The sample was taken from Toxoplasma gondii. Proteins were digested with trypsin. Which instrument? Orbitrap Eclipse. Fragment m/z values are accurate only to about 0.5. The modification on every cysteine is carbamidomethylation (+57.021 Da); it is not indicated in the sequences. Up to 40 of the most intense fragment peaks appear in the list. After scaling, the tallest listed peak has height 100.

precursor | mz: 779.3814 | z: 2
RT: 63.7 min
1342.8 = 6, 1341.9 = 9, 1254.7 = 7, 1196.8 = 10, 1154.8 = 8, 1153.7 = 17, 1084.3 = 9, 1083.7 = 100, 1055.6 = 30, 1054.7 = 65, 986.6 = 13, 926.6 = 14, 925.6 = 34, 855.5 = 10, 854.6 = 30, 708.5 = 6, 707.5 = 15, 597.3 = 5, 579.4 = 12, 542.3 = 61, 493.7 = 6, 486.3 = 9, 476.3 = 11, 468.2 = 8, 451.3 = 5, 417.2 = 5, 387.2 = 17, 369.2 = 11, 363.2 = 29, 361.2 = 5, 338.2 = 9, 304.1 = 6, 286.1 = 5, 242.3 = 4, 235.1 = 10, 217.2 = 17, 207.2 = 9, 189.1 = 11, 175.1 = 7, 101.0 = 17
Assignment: SESTVEAFQQIYR
Posterior probability: 99%
Runners-up: none
Molecular formula: C68H104N18O24
Calculated mass: 1556.7471 Da
Neutral mass: 1556.748 Da
Peaks accounted for:
* 1054.7 = y8+
* 925.6 = y7+
* 1055.6 = y8+ M+1
* 854.6 = y6+
* 217.2 = b2+
* 1153.7 = y9+
* 387.2 = b4-H2O+
* 707.5 = y5+
* 926.6 = y7+ M+1
* 579.4 = y4+
* 189.1 = a2+
* 476.3 = a5+
* 855.5 = y6+ M+1
* 1341.9 = y11+
* 486.3 = b5-H2O+
* 338.2 = y2+
* 1154.8 = y9+ M+1
* 175.1 = y1+
* 1254.7 = y10+
* 1342.8 = y11+ M+1
* 304.1 = b3+
* 708.5 = y5+ M+1
* 451.3 = y3+
* 286.1 = b3-H2O+